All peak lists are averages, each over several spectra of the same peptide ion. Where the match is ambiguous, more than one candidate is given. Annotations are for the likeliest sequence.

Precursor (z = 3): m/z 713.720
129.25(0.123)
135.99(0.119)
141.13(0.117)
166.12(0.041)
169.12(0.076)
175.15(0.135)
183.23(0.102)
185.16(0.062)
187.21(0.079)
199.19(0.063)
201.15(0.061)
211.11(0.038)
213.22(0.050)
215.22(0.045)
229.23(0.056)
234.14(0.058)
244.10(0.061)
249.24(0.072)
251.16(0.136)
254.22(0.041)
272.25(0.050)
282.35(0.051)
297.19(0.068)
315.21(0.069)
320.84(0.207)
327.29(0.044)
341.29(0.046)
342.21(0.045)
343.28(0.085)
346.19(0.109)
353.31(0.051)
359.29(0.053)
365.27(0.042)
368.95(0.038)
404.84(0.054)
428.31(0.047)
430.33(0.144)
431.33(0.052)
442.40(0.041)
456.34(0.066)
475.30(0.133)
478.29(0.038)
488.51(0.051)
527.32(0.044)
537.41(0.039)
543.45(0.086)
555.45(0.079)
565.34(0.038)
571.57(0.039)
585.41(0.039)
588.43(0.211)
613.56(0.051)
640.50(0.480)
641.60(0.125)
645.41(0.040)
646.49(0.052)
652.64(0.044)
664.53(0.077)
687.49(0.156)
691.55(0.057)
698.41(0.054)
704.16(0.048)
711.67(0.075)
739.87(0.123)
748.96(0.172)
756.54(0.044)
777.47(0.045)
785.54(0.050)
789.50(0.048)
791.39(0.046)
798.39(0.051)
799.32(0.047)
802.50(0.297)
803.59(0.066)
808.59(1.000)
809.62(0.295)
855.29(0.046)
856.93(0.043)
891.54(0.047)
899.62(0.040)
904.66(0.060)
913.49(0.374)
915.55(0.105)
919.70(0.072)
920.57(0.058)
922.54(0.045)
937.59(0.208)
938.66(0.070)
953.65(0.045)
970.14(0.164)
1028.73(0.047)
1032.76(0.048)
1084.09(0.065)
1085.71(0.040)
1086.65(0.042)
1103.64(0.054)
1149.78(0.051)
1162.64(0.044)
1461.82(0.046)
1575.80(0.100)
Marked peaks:
| m/z | ion |
|---|---|
| 175.15 | y1 |
| 359.29 | y3 |
| 430.33 | y4 |
| 543.45 | y5 |
| 272.25 | y5^2+ |
| 640.50 | y6 |
| 320.84 | y6^2+ |
| 808.59 | y8 |
| 404.84 | y8^2+ |
| 937.59 | y9 |
| 187.21 | b2 |
| 244.10 | b3 |
| 343.28 | b4 |
| 456.34 | b5 |
| 555.45 | b6 |
| 1103.64 | b11 |
| 341.29 | y3-18 |
| 169.12 | b2-18 |
| 537.41 | b6-18 |
| 428.31 | a5 |
| 431.33 | y4 iso1 |
| 641.60 | y6 iso1 |
| 809.62 | y8 iso1 |
| 938.66 | y9 iso1 |
Possible identities: {"ADGVLVNTFDAVEPAPLAALR": 0.99}
Chemical formula: C96H155N25O30 | Calculated monoisotopic mass: 2138.1372 Da | Explained intensity: 39% | Backbone bonds with an ion: 13 of 20 | Residues the ladder does not order: A1-D2, N7-A11, P14-A15, A19-L20

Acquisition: This one is from Zea mays. Spectra were acquired by HCD fragmentation. Fragment m/z values are accurate only to about 0.5.